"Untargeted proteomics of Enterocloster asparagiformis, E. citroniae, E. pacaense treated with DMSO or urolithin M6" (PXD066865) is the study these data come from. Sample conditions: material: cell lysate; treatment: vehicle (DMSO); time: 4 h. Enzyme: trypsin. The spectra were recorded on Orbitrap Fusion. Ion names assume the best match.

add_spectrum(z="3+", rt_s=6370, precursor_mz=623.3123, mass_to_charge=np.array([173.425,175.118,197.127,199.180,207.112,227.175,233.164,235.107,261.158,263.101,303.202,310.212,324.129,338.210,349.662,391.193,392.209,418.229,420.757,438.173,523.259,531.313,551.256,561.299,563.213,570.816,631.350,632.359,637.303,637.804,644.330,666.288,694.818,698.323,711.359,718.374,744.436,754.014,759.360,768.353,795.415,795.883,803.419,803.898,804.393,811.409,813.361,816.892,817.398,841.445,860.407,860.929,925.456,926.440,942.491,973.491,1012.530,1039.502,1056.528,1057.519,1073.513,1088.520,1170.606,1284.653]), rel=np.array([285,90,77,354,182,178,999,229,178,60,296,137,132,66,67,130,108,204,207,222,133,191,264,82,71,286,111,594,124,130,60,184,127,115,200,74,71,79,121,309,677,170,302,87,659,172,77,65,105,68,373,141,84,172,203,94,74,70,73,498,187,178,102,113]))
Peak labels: 303.202 [y3], 418.229 [y4], 531.313 [y5], 632.359 [y6], 795.415 [y7], 942.491 [y8], 1057.519 [y9], 1170.606 [y10], 1284.653 [y11], 711.359 [y12^2+], 804.393 [y14^2+], 860.929 [y15^2+], 261.158 [b2], 698.323 [b6], 349.662 [b6^2+], 811.409 [b7], 926.440 [b8], 1073.513 [b9], 925.456 [y8-17], 1039.502 [y9-18], 795.883 [y14-17^2+], 233.164 [a2], 235.107 [int. N[Deamidated]F-28], 263.101 [int. N[Deamidated]F], 324.129 [int. ADH], 438.173 [int. ADHN]
Putative peptide: FIADHNIN[Deamidated]FYTIDGVK
Confidence: 0.99
Bonds covered: 12 of 15 | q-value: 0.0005